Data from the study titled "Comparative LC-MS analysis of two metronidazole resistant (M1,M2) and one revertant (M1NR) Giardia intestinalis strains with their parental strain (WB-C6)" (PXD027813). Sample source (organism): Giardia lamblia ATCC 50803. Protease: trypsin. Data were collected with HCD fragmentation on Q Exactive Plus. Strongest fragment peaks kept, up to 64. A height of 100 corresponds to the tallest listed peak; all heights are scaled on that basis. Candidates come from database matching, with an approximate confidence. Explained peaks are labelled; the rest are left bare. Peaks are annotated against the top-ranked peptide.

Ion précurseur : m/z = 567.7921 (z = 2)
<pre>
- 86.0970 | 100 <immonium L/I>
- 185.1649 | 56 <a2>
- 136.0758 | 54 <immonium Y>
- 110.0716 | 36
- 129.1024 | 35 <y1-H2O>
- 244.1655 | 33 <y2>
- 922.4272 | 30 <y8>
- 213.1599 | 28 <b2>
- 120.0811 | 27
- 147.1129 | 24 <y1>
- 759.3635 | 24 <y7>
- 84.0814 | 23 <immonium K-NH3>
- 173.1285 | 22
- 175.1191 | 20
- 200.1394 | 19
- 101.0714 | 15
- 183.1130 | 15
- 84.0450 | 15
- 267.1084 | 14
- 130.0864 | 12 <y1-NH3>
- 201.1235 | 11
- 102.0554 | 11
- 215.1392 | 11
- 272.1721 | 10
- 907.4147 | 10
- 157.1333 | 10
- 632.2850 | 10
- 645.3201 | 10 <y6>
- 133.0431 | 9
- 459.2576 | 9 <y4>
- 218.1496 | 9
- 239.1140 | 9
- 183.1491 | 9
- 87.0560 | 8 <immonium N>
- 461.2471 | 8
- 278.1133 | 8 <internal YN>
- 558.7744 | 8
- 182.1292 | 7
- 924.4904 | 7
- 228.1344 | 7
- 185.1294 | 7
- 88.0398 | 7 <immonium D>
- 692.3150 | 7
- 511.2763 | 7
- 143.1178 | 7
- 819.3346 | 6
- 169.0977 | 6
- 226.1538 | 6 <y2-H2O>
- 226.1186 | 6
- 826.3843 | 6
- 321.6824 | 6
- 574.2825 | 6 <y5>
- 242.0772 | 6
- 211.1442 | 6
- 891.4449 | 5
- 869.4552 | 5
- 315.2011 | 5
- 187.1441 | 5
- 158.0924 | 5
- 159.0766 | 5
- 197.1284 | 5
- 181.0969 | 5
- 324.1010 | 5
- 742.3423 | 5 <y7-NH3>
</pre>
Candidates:
  VLYNADTNPK: high, 99%
Molecular formula: C50H79N13O17 | Monoisotopic mass: 1133.5717 Da | Bond coverage: 7 of 9 | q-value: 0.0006 | Observed mass: 1133.570 Da | Peptide ends: one end was not made by the enzyme | Order taken from the database: V1-L2, T7-N8